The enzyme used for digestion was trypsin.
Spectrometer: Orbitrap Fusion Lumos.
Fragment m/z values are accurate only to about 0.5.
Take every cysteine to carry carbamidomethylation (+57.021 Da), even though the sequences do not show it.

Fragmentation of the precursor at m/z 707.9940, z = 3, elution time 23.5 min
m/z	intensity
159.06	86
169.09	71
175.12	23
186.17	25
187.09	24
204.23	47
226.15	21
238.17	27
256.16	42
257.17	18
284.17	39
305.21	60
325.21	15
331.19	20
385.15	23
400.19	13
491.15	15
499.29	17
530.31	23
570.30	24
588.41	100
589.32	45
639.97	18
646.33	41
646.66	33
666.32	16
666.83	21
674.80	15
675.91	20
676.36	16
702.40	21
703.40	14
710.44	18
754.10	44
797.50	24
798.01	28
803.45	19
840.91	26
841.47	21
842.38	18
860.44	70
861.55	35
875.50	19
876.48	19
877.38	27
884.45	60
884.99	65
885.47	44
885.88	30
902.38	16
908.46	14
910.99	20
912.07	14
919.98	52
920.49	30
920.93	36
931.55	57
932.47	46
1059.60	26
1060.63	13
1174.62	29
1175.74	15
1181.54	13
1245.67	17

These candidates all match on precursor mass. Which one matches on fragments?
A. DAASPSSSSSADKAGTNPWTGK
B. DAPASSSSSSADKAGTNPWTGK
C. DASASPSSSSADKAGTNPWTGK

B, DAPASSSSSSADKAGTNPWTGK.

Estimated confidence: very strong
Ion assignments:
588.41 y5
159.06 immonium W
169.09 b2-H2O
860.44 y8
305.21 y3
884.45 y18 2+
931.55 y9
919.98 y19 2+
204.23 y2
589.32 y5 isotope
754.10 y15 2+
256.16 a3
646.33 y20 3+
284.17 b3
861.55 y8 isotope
1174.62 y11
877.38 b10
1059.60 y10
840.91 y17 2+
186.17 y2-H2O
797.50 y16 2+
570.30 y5-H2O
530.31 y10 2+
702.40 y6
666.83 y13 2+
910.99 y19-H2O 2+
875.50 y18-H2O 2+
803.45 y7
710.44 y14 2+
1245.67 y12
491.15 y4
1175.74 y11 isotope
1060.63 y10 isotope